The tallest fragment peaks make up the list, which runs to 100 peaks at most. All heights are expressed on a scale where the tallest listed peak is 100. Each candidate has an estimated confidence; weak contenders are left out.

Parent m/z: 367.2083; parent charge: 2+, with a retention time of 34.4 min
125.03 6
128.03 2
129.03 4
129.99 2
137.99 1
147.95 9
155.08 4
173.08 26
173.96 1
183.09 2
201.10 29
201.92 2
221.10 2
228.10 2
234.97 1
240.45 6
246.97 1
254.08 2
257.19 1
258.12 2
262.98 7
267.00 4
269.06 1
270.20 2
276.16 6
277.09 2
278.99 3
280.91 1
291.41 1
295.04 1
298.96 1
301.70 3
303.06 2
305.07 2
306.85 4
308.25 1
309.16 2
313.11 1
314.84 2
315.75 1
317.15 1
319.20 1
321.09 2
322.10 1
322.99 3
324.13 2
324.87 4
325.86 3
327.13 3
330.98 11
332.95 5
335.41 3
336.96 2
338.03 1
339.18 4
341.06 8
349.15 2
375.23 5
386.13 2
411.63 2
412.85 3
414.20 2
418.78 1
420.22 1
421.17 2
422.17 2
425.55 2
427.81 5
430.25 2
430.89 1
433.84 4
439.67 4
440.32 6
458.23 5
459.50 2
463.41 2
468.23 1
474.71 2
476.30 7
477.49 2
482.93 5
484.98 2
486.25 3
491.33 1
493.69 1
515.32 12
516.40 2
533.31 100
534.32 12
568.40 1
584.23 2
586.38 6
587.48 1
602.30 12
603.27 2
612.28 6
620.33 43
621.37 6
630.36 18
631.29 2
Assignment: LSGTVKE
Match confidence: confident, 99%
PTMs: none | Molecular formula: C31H56N8O12 | Calculated monoisotopic mass: 732.4018 Da | From protein: Large ribosomal subunit protein uL11A (rpl1201, P0CT83) | Residues: 125-131 | Taxon: Schizosaccharomyces pombe | Residues the ladder does not order: none
Annotation: y1 = 147.95, a2 = 173.08, b2 = 201.10, y2 = 276.16, b4-H2O = 341.06, y3 = 375.23, b5-H2O = 440.32, y4 = 476.30, y4 M+1 = 477.49, y5-H2O = 515.32, y5-H2O M+1 = 516.40, y5 = 533.31, y5 M+1 = 534.32, b6 = 586.38, b6 M+1 = 587.48, y6-H2O = 602.30, y6 = 620.33, y6 M+1 = 621.37

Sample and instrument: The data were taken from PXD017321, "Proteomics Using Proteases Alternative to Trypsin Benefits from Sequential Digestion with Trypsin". The specimen is from Schizosaccharomyces pombe OY26. Sample details: strain: oy26; material: whole cell lysate; extract: in-gel digest with GluC. The proteins underwent Glu-C digestion. Note that the data were acquired on LTQ Orbitrap Elite with CID fragmentation. Expect fragment mass errors of up to 0.5 m/z.